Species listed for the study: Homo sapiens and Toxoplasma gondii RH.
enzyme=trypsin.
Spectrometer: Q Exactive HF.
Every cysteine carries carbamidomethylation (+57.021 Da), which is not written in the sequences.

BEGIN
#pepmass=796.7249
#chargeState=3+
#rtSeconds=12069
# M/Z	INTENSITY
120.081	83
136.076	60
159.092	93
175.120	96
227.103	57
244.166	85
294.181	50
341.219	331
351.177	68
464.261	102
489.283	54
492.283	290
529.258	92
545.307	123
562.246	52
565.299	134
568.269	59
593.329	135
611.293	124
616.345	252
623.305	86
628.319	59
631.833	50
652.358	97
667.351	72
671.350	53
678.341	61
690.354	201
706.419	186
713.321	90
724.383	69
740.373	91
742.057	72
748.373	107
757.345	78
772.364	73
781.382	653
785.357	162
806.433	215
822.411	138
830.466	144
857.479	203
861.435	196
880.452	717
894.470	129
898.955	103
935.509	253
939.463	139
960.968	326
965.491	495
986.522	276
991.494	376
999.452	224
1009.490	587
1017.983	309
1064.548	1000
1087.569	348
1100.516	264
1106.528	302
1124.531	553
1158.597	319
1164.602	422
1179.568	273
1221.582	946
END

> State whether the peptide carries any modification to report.
Yes. Reportable: deamidation on N13.

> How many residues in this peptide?
21 amino acid residues.

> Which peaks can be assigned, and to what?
[(294.181, "y2 +FK"), (492.283, "y4 +PT"), (593.329, "y5 +T"), (706.419, "y6 +L"), (894.470, "y8 +GM"), (1009.490, "y9 +N[+0.9840]"), (1124.531, "y10 +D"), (1221.582, "y11 +P"), (611.293, "y11++"), (351.177, "b3 +NVH"), (464.261, "b4 +L"), (781.382, "b7 +TTD"), (880.452, "b8 +V"), (991.494, "y9-H2O"), (1106.528, "y10-H2O"), (120.081, "F immonium"), (159.092, "W immonium")]

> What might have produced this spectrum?
NVHLTTDVWTPDN[+0.9840]GMLTPTFK (prob. 98%)

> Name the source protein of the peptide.
Long-chain-fatty-acid-CoA ligase, putative (BN1205_094160, A0A0F7V7V9, Toxoplasma gondii), residues 776 to 796; number of other genes with the same peptide: 1.

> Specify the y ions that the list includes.
y2, y4, y5, y6, y8, y9, y10 and y11.

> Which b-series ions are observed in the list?
b3, b4, b7 and b8.